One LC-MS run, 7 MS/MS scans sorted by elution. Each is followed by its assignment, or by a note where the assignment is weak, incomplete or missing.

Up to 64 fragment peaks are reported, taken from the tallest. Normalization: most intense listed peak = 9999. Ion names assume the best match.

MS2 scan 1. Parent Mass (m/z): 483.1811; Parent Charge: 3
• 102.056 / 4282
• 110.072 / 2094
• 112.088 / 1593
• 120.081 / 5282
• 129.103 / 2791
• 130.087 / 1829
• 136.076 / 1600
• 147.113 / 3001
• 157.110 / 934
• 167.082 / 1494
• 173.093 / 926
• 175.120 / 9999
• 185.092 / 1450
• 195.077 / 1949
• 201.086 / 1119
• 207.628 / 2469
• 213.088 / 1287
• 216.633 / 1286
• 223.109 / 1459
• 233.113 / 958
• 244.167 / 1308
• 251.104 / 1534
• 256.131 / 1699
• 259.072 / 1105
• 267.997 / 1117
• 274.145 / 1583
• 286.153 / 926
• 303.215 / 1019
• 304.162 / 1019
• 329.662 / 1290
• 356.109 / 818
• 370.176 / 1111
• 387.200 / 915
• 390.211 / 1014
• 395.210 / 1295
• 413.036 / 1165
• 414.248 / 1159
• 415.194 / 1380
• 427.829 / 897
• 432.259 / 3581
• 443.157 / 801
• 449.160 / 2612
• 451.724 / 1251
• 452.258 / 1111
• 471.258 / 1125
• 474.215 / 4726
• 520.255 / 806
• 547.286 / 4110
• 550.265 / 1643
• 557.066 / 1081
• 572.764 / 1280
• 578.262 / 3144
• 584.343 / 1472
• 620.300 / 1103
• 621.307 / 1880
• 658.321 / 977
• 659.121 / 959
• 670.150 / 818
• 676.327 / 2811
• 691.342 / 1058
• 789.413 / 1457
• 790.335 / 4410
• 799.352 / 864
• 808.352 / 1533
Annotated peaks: [(147.113, "y1 +K"), (303.215, "y2 +R"), (432.259, "y3 +E"), (216.633, "y3²⁺"), (547.286, "y4 +D"), (274.145, "y4²⁺"), (676.327, "y5 +E"), (789.413, "y6 +L"), (395.210, "y6²⁺"), (659.121, "b5"), (129.103, "y1-H2O"), (130.087, "y1-NH3"), (414.248, "y3-H2O"), (207.628, "y3-H2O²⁺"), (658.321, "y5-H2O"), (329.662, "y5-H2O²⁺"), (213.088, "b2-CH4SO"), (259.072, "b2-H2O"), (102.056, "a1"), (112.088, "imm R-NH3")]
First choice: EM(+15.99)EAELEDERK, carrying an iron(III) ion in place of three protons (+52.911 Da) at an undetermined site (highly likely, 90%)

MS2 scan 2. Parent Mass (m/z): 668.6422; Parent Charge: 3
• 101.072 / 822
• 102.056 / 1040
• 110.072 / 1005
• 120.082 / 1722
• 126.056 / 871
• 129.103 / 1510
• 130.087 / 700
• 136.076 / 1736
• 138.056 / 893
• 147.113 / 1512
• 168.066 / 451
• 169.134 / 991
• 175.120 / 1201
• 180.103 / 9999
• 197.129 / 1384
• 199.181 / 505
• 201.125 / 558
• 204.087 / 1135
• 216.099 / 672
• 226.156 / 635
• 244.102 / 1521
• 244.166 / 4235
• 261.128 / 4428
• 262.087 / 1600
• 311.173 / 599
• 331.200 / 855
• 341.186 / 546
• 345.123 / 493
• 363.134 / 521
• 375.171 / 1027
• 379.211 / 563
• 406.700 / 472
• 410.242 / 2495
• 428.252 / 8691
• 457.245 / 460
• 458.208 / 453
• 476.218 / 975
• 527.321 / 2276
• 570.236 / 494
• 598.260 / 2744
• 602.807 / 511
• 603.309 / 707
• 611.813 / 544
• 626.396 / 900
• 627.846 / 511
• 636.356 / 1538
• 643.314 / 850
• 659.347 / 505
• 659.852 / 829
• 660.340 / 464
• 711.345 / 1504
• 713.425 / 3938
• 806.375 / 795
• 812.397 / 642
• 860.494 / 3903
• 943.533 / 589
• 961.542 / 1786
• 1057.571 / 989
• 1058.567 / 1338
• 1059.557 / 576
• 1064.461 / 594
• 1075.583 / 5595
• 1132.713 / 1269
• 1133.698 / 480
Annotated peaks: [(147.113, "y1 +K"), (457.245, "y3 +FY"), (643.314, "y5 +GE"), (806.375, "y6 +Y"), (1064.461, "y8 +EE"), (598.260, "b5"), (711.345, "b6 +I"), (812.397, "b7 +T"), (406.700, "b7²⁺"), (129.103, "y1-H2O"), (130.087, "y1-NH3"), (101.072, "imm Q"), (102.056, "imm E"), (120.082, "imm F"), (136.076, "imm Y")]
First choice: RNPDDITQEEYGEFYK (highly likely, 90%)

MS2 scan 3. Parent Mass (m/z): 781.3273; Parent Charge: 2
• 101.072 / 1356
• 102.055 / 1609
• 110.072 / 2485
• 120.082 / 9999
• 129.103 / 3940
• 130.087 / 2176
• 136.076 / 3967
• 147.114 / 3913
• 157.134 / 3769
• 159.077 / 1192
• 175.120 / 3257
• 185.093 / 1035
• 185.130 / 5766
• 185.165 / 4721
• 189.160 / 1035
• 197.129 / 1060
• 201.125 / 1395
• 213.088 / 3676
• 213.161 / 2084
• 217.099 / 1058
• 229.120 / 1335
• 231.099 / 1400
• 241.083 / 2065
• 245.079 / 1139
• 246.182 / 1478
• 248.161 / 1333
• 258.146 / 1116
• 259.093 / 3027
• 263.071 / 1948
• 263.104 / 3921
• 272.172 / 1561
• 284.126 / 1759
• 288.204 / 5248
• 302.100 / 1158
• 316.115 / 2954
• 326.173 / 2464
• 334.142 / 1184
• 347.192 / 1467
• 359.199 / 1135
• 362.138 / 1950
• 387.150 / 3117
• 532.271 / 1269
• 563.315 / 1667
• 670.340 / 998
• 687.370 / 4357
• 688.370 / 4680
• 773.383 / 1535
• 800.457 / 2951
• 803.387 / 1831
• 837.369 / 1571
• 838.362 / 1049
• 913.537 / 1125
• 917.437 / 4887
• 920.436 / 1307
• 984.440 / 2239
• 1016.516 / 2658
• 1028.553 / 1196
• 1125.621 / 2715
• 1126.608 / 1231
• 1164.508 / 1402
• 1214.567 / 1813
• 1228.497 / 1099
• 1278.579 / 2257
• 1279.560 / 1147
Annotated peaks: [(147.114, "y1 +K"), (347.192, "y3 +AE"), (837.369, "y7"), (984.440, "y8 +F"), (263.104, "b2 +FN(+0.98)"), (334.142, "b3 +A"), (129.103, "y1-H2O"), (130.087, "y1-NH3"), (258.146, "y2-H2O"), (920.436, "y8-CH4SO"), (1164.508, "y10-CH4SO"), (102.055, "imm E"), (120.082, "imm F")]
First choice: FN(+0.98)ADEFEDM(+15.99)VAEK (highly likely, 85%)

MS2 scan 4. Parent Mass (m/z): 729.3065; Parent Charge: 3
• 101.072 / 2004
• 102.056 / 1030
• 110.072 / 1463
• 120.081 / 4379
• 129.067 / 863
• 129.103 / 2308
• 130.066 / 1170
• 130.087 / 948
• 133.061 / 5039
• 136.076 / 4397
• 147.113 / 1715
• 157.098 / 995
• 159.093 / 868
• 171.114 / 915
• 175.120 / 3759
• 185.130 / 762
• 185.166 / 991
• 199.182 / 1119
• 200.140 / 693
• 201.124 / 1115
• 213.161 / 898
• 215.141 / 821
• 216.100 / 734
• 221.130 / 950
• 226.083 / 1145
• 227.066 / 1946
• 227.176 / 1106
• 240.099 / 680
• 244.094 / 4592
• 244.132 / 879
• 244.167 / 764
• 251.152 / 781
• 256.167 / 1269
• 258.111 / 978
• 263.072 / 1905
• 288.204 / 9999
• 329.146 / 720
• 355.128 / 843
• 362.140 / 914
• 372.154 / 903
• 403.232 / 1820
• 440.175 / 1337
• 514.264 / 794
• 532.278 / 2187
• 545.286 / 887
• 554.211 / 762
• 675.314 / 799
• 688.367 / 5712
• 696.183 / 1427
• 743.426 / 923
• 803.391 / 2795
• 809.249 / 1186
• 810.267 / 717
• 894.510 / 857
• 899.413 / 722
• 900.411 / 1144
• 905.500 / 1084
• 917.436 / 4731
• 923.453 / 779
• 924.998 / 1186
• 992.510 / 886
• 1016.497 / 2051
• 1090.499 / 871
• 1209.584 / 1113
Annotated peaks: [(175.120, "y1 +R"), (288.204, "y2 +L"), (403.232, "y3 +D"), (532.278, "y4 +E"), (688.367, "y6 +GV"), (803.391, "y7 +D"), (917.436, "y8 +N"), (1016.497, "y9 +V"), (244.094, "b2 +DQ"), (372.154, "b3 +Q"), (696.183, "b6 +E(+52.91)AA"), (514.264, "y4-H2O"), (900.411, "y8-NH3"), (226.083, "b2-H2O"), (227.066, "b2-NH3"), (355.128, "b3-NH3"), (216.100, "a2"), (129.103, "int. GV-CO"), (157.098, "int. GV"), (185.130, "int. AL"), (185.166, "int. LV-CO"), (213.161, "int. LV"), (256.167, "int. AAL"), (263.072, "int. DM(+15.99)"), (329.146, "int. VND"), (362.140, "int. VDM(+15.99)"), (101.072, "imm Q"), (102.056, "imm E")]
First choice: DQQEAALVDM(+15.99)VNDGVEDLR + an iron(III) ion in place of three protons (+52.911 Da) (site open) (highly likely, 90%)

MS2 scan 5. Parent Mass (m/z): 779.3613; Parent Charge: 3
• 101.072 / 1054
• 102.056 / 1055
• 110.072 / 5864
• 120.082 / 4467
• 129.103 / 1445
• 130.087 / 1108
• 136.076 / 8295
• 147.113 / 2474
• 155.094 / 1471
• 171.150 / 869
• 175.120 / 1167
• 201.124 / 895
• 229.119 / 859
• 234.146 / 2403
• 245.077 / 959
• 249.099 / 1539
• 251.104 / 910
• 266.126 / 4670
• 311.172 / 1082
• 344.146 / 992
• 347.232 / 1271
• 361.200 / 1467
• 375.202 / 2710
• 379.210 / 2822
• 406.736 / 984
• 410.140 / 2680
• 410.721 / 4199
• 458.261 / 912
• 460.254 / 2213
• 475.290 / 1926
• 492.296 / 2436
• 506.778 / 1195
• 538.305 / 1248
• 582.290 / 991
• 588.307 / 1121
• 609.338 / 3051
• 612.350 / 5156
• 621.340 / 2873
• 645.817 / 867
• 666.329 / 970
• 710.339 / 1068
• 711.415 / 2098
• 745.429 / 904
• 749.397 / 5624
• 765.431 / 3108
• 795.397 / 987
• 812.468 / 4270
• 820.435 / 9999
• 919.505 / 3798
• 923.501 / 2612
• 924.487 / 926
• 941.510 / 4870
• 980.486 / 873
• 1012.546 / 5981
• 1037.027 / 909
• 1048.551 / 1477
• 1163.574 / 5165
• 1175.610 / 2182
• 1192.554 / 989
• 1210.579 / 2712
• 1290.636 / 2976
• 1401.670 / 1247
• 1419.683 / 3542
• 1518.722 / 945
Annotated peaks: [(175.120, "y1 +R"), (538.305, "y4 +SIY"), (609.338, "y5 +A"), (765.431, "y7 +GV"), (923.501, "y9 +GT"), (1210.579, "y12 +N(+0.98)GD"), (410.140, "b3 +DFM(+15.99)"), (1192.554, "y12-H2O"), (101.072, "imm Q"), (120.082, "imm F"), (136.076, "imm Y")]
First choice: DFM(+15.99)IQGGDFVN(+0.98)GDGTGVASIYR (highly likely, 85%)

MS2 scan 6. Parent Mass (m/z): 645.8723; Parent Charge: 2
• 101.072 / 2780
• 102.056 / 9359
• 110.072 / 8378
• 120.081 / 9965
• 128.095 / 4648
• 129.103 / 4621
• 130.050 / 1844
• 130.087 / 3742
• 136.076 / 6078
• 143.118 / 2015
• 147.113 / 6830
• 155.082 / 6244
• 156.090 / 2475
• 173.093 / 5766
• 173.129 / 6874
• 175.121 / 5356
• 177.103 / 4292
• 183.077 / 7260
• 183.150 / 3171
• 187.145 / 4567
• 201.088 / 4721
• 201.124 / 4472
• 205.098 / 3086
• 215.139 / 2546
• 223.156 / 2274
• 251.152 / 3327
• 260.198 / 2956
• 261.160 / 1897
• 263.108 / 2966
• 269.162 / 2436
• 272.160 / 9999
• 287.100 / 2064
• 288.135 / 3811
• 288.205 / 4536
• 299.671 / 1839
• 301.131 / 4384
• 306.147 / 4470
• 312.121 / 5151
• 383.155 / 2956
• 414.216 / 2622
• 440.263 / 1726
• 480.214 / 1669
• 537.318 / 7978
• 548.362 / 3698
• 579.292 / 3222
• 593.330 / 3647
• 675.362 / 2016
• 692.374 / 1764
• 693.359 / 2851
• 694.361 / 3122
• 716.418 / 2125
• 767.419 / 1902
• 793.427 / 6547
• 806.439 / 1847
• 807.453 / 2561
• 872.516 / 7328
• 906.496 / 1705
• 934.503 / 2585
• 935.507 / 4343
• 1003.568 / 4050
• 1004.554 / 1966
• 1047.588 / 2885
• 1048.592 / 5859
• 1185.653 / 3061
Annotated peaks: [(147.113, "y1 +K"), (716.418, "y6"), (872.516, "y8 +GV"), (205.098, "b2 +GF"), (306.147, "b3 +T"), (129.103, "y1-H2O"), (130.087, "y1-NH3"), (288.135, "b3-H2O"), (177.103, "a2"), (102.056, "imm E"), (120.081, "imm F")]
First choice: GFTLGVEDILVK (more likely than not, 80%)

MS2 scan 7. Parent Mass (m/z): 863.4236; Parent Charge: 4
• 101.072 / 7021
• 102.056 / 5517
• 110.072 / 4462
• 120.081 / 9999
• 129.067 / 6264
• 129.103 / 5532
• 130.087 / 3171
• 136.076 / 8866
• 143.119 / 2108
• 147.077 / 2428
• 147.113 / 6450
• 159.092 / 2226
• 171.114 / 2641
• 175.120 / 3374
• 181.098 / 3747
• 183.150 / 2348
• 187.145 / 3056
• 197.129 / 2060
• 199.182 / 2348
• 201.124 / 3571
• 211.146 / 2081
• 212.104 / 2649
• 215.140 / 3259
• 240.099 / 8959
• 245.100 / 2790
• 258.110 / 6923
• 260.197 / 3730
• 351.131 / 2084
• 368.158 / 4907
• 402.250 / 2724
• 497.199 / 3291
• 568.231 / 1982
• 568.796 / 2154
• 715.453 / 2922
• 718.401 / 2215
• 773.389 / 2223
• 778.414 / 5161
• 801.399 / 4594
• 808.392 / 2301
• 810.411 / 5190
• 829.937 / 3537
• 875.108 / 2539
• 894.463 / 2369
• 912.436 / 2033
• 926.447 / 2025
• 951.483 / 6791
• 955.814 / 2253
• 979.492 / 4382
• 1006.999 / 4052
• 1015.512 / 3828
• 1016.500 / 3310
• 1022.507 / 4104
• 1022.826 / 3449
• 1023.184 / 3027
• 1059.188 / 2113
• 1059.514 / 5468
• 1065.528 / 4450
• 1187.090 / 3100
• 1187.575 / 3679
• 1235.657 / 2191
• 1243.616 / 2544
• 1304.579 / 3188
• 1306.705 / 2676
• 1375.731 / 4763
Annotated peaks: [(147.113, "y1 +K"), (260.197, "y2 +L"), (187.145, "y3²⁺ +I"), (718.401, "y6 +SEE"), (773.389, "y13²⁺"), (829.937, "y14²⁺ +I"), (894.463, "y15²⁺ +E"), (951.483, "y16²⁺ +N"), (1015.512, "y17²⁺ +Q"), (1187.090, "y20²⁺ +DEV"), (1243.616, "y21²⁺ +I"), (875.108, "y22³⁺ +H"), (955.814, "y24³⁺ +IE"), (979.492, "y25³⁺ +A"), (1022.507, "y26³⁺ +E"), (258.110, "b2 +EQ"), (129.103, "y1-H2O"), (130.087, "y1-NH3"), (1006.999, "y17-NH3²⁺"), (240.099, "b2-H2O"), (368.158, "b3-H2O"), (497.199, "b4-H2O"), (1304.579, "b11-H2O"), (102.056, "a1"), (101.072, "imm Q"), (110.072, "imm H")]
First choice: EQQEAIEHIDEVQNEIDRLN(+0.98)EQASEEILK (more likely than not, 80%); else EQQEAIEHIDEVQNEIDRLNEQ(+0.98)ASEEILK (less likely, 10%)

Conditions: Origin (species): Homo sapiens. Sample conditions: strain: U-2 OS; material: cells. Proteins were proteolysed with trypsin. Fragment spectra were generated by HCD and measured on Q Exactive HF.